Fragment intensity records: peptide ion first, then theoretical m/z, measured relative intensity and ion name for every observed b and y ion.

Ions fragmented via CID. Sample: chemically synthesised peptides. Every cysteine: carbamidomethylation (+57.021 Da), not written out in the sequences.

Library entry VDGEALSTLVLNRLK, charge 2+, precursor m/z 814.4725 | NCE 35
pk 260.197 1.0 [y2]
pk 272.124 0.7 [b3]
pk 401.167 2.4 [b4]
pk 416.298 5.2 [y3]
pk 428.292 1.2 [y7^2]
pk 472.204 2.3 [b5]
pk 522.332 3.8 [y9^2]
pk 530.341 15.4 [y4]
pk 578.874 8.5 [y10^2]
pk 585.288 5.1 [b6]
pk 614.393 19.7 [y11^2]
pk 643.425 34.2 [y5]
pk 672.320 2.3 [b7]
pk 678.914 5.1 [y12^2]
pk 684.878 5.4 [b13^2]
pk 707.425 100.0 [y13^2]
pk 741.420 4.8 [b14^2]
pk 742.493 35.1 [y6]
pk 764.938 11.0 [y14^2]
pk 773.368 4.0 [b8]
pk 855.577 18.5 [y7]
pk 886.452 4.6 [b9]
pk 956.625 23.2 [y8]
pk 985.520 4.9 [b10]
pk 1043.657 52.2 [y9]
pk 1098.604 2.0 [b11]
pk 1156.741 29.3 [y10]
pk 1212.647 1.2 [b12]
pk 1227.778 7.6 [y11]
pk 1356.821 0.1 [y12]
pk 1368.748 4.7 [b13]
pk 1413.842 1.0 [y13]
pk 1481.832 6.9 [b14]
pk 1528.869 0.1 [y14]

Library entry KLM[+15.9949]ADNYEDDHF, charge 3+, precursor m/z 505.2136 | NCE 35
pk 152.076 0.1 [y2^2]
pk 166.086 4.7 [y1]
pk 195.114 0.2 [b3^2]
pk 242.186 1.6 [b2]
pk 267.103 1.1 [y4^2]
pk 288.147 2.2 [b5^2]
pk 303.145 2.1 [y2]
pk 331.624 8.7 [y5^2]
pk 345.168 7.4 [b6^2]
pk 389.222 12.5 [b3]
pk 413.156 98.0 [y6^2]
pk 418.172 16.7 [y3]
pk 426.700 43.3 [b7^2]
pk 460.259 5.9 [b4]
pk 470.178 4.7 [y7^2]
pk 491.221 51.3 [b8^2]
pk 527.691 1.8 [y8^2]
pk 533.199 100.0 [y4]
pk 548.734 4.0 [b9^2]
pk 563.210 7.7 [y9^2]
pk 575.286 7.9 [b5]
pk 606.248 1.5 [b10^2]
pk 636.727 1.8 [y10^2]
pk 662.242 95.8 [y5]
pk 674.777 6.6 [b11^2]
pk 689.329 38.5 [b6]
pk 693.269 5.3 [y11^2]
pk 825.305 6.6 [y6]
pk 852.392 17.1 [b7]
pk 939.348 0.5 [y7]
pk 981.435 0.2 [b8]

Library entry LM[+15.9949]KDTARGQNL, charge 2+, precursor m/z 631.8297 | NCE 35
pk 246.145 7.3 [y2]
pk 261.127 34.0 [b2]
pk 294.167 2.1 [y5^2]
pk 374.203 3.4 [y3]
pk 389.222 17.1 [b3]
pk 431.225 3.5 [y4]
pk 501.770 73.4 [y9^2]
pk 504.249 15.5 [b4]
pk 509.261 33.9 [b9^2]
pk 566.282 89.8 [b10^2]
pk 575.288 87.5 [y10^2]
pk 587.326 23.0 [y5]
pk 658.363 12.7 [y6]
pk 676.333 3.8 [b6]
pk 759.411 67.2 [y7]
pk 832.435 15.3 [b7]
pk 874.438 100.0 [y8]
pk 889.456 10.8 [b8]
pk 1002.533 76.1 [y9]
pk 1017.515 21.1 [b9]

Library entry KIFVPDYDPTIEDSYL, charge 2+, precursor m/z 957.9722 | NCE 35
pk 295.165 4.4 [y2]
pk 382.197 1.8 [y3]
pk 389.255 5.1 [b3]
pk 488.323 63.3 [b4]
pk 489.750 0.6 [b8^2]
pk 497.224 3.0 [y4]
pk 538.277 1.2 [b9^2]
pk 585.376 4.3 [b5]
pk 626.267 18.0 [y5]
pk 645.342 1.4 [b11^2]
pk 700.403 10.5 [b6]
pk 709.864 3.9 [b12^2]
pk 739.351 8.6 [y6]
pk 767.377 6.5 [b13^2]
pk 810.893 21.3 [b14^2]
pk 840.399 4.5 [y7]
pk 863.466 26.9 [b7]
pk 892.425 66.2 [b15^2]
pk 937.451 52.2 [y8]
pk 978.493 48.8 [b8]
pk 1052.478 18.7 [y9]
pk 1075.546 2.1 [b9]
pk 1176.594 8.1 [b10]
pk 1215.542 4.5 [y10]
pk 1289.678 52.1 [b11]
pk 1330.568 1.4 [y11]
pk 1418.720 18.0 [b12]
pk 1427.621 100.0 [y12]
pk 1526.690 12.1 [y13]
pk 1533.747 7.7 [b13]
pk 1620.779 11.2 [b14]
pk 1673.758 4.2 [y14]
pk 1786.842 0.4 [y15]

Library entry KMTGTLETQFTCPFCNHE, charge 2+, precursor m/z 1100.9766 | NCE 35
pk 361.190 2.8 [b3]
pk 399.162 2.8 [y3]
pk 418.212 1.6 [b4]
pk 519.260 4.1 [b5]
pk 559.193 7.2 [y4]
pk 569.284 2.9 [b10^2]
pk 606.234 1.8 [y9^2]
pk 632.344 4.1 [b6]
pk 670.263 3.5 [y10^2]
pk 706.261 4.9 [y5]
pk 748.350 1.7 [b13^2]
pk 761.386 10.4 [b7]
pk 785.308 4.0 [y12^2]
pk 803.314 38.6 [y6]
pk 862.434 11.7 [b8]
pk 892.374 1.3 [y14^2]
pk 901.899 3.8 [b15^2]
pk 958.921 3.4 [b16^2]
pk 963.345 35.6 [y7]
pk 971.409 12.2 [y16^2]
pk 990.492 13.9 [b9]
pk 1027.450 77.9 [b17^2]
pk 1036.929 100.0 [y17^2]
pk 1064.392 35.1 [y8]
pk 1137.561 9.6 [b10]
pk 1211.461 28.4 [y9]
pk 1238.609 11.8 [b11]
pk 1339.519 5.4 [y10]
pk 1398.639 16.6 [b12]
pk 1440.567 20.4 [y11]
pk 1495.692 2.8 [b13]
pk 1569.610 12.0 [y12]
pk 1642.760 6.1 [b14]
pk 1682.694 4.3 [y13]
pk 1783.741 1.0 [y14]
pk 1802.791 3.4 [b15]
pk 1840.763 1.7 [y15]
pk 1916.834 4.7 [b16]
pk 1941.811 1.4 [y16]

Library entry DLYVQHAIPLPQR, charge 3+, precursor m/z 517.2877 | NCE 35
pk 175.119 1.0 [y1]
pk 229.118 7.3 [b2]
pk 257.161 0.2 [y4^2]
pk 303.178 0.4 [y2]
pk 305.687 40.6 [y5^2]
pk 362.229 0.6 [y6^2]
pk 378.687 0.4 [b6^2]
pk 392.182 4.1 [b3]
pk 397.748 0.6 [y7^2]
pk 400.230 17.9 [y3]
pk 414.206 8.0 [b7^2]
pk 466.277 2.2 [y8^2]
pk 470.748 66.7 [b8^2]
pk 491.250 3.7 [b4]
pk 513.314 0.1 [y4]
pk 519.274 0.1 [b9^2]
pk 530.307 5.1 [y9^2]
pk 575.816 6.7 [b10^2]
pk 579.841 11.4 [y10^2]
pk 610.367 100.0 [y5]
pk 619.309 0.7 [b5]
pk 624.343 0.4 [b11^2]
pk 661.372 38.7 [y11^2]
pk 688.372 0.9 [b12^2]
pk 717.914 0.5 [y12^2]
pk 723.451 1.3 [y6]
pk 756.367 0.3 [b6]
pk 794.488 0.3 [y7]
pk 827.405 15.2 [b7]
pk 931.547 0.1 [y8]
pk 940.489 15.9 [b8]
pk 1037.542 0.1 [b9]
pk 1150.625 0.2 [b10]

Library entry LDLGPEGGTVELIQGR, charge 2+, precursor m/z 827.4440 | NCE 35
pk 232.140 1.6 [y2]
pk 342.202 2.7 [b3]
pk 360.199 28.6 [y3]
pk 399.224 3.2 [b4]
pk 458.267 0.1 [y8^2]
pk 473.283 25.7 [y4]
pk 486.777 0.1 [y9^2]
pk 496.277 0.7 [b5]
pk 515.288 0.1 [y10^2]
pk 586.367 26.3 [y5]
pk 625.319 10.0 [b6]
pk 628.336 77.0 [y12^2]
pk 656.846 62.4 [y13^2]
pk 682.341 6.8 [b7]
pk 713.388 100.0 [y14^2]
pk 715.410 46.0 [y6]
pk 739.362 4.5 [b8]
pk 770.902 6.2 [y15^2]
pk 814.478 16.3 [y7]
pk 840.410 5.9 [b9]
pk 915.526 18.6 [y8]
pk 939.478 10.8 [b10]
pk 972.547 32.9 [y9]
pk 1029.569 56.9 [y10]
pk 1068.521 10.1 [b11]
pk 1158.611 5.6 [y11]
pk 1181.605 12.2 [b12]
pk 1255.664 30.7 [y12]
pk 1294.689 18.5 [b13]
pk 1312.686 15.3 [y13]
pk 1422.747 10.3 [b14]
pk 1425.770 1.0 [y14]
pk 1479.769 1.6 [b15]
pk 1540.797 0.1 [y15]

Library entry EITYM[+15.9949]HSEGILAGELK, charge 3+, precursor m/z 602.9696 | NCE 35
pk 243.134 3.8 [b2]
pk 259.153 0.8 [y5^2]
pk 260.197 5.9 [y2]
pk 315.695 29.5 [y6^2]
pk 344.182 0.9 [b3]
pk 372.237 4.6 [y7^2]
pk 389.239 2.1 [y3]
pk 396.173 0.3 [b6^2]
pk 400.747 7.2 [y8^2]
pk 446.261 69.4 [y4]
pk 465.269 0.5 [y9^2]
pk 504.211 2.4 [b8^2]
pk 507.245 0.6 [b4]
pk 508.785 0.6 [y10^2]
pk 517.298 85.3 [y5]
pk 532.721 0.6 [b9^2]
pk 577.314 12.9 [y11^2]
pk 589.263 8.1 [b10^2]
pk 630.382 96.4 [y6]
pk 645.805 7.8 [b11^2]
pk 650.832 71.0 [y12^2]
pk 654.280 0.6 [b5]
pk 681.324 6.0 [b12^2]
pk 732.364 60.1 [y13^2]
pk 743.466 3.6 [y7]
pk 774.356 3.6 [b14^2]
pk 782.887 100.0 [y14^2]
pk 791.339 0.8 [b6]
pk 800.488 21.1 [y8]
pk 839.429 0.6 [y15^2]
pk 878.371 0.1 [b7]
pk 929.530 1.1 [y9]
pk 1016.562 0.5 [y10]
pk 1064.435 0.6 [b9]
pk 1153.621 0.3 [y11]
pk 1177.519 1.2 [b10]
pk 1290.604 0.1 [b11]

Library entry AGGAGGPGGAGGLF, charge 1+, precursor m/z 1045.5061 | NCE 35
pk 314.146 0.1 [b5]
pk 336.192 0.4 [y3]
pk 371.167 0.5 [b6]
pk 393.213 0.7 [y4]
pk 464.250 1.3 [y5]
pk 468.220 2.3 [b7]
pk 521.272 3.1 [y6]
pk 525.242 4.2 [b8]
pk 578.293 3.2 [y7]
pk 582.263 5.7 [b9]
pk 653.300 20.4 [b10]
pk 675.346 100.0 [y8]
pk 710.322 6.5 [b11]
pk 732.367 43.5 [y9]
pk 767.343 10.6 [b12]
pk 789.389 60.6 [y10]
pk 860.426 12.4 [y11]
pk 880.427 95.8 [b13]
pk 917.448 33.6 [y12]
pk 974.469 4.2 [y13]

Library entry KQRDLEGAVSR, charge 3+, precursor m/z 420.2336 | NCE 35
pk 129.084 7.4 [b2^2]
pk 175.119 6.8 [y1]
pk 181.113 1.2 [y3^2]
pk 216.632 2.1 [y4^2]
pk 245.143 4.0 [y5^2]
pk 257.161 2.1 [b2]
pk 262.151 17.6 [y2]
pk 264.648 20.5 [b4^2]
pk 321.190 7.3 [b5^2]
pk 361.219 28.1 [y3]
pk 366.206 8.9 [y7^2]
pk 385.711 40.3 [b6^2]
pk 413.262 0.4 [b3]
pk 423.719 0.1 [y8^2]
pk 432.257 11.2 [y4]
pk 449.741 11.5 [b8^2]
pk 489.278 78.5 [y5]
pk 499.275 6.6 [b9^2]
pk 501.770 14.2 [y9^2]
pk 528.289 15.1 [b4]
pk 542.791 3.6 [b10^2]
pk 565.799 100.0 [y10^2]
pk 618.321 13.3 [y6]
pk 641.373 2.1 [b5]
pk 731.405 18.5 [y7]
pk 770.416 2.3 [b6]
pk 827.437 0.3 [b7]
pk 846.432 0.9 [y8]
pk 898.474 0.5 [b8]
pk 1002.533 0.1 [y9]

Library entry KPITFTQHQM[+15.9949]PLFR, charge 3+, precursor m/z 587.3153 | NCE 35
pk 175.119 1.3 [y1]
pk 226.155 1.6 [b2]
pk 266.666 0.4 [y4^2]
pk 294.181 0.1 [b5^2]
pk 322.187 2.2 [y2]
pk 339.239 1.4 [b3]
pk 340.183 0.9 [y5^2]
pk 404.213 2.9 [y6^2]
pk 435.271 0.8 [y3]
pk 440.287 1.6 [b4]
pk 472.742 4.0 [y7^2]
pk 477.264 4.3 [b8^2]
pk 532.324 14.1 [y4]
pk 536.771 1.1 [y8^2]
pk 541.293 6.9 [b9^2]
pk 587.295 0.4 [y9^2]
pk 587.355 0.4 [b5]
pk 614.811 7.8 [b10^2]
pk 660.830 2.6 [y10^2]
pk 679.360 10.1 [y5]
pk 688.403 1.7 [b6]
pk 711.353 25.2 [y11^2]
pk 719.879 1.4 [b12^2]
pk 767.895 18.2 [y12^2]
pk 793.413 2.4 [b13^2]
pk 807.418 9.0 [y6]
pk 816.422 100.0 [y13^2]
pk 816.461 100.0 [b7]
pk 944.477 1.6 [y7]
pk 953.520 3.2 [b8]
pk 1072.536 0.1 [y8]
pk 1173.583 0.3 [y9]
pk 1228.614 0.1 [b10]
pk 1320.652 0.2 [y10]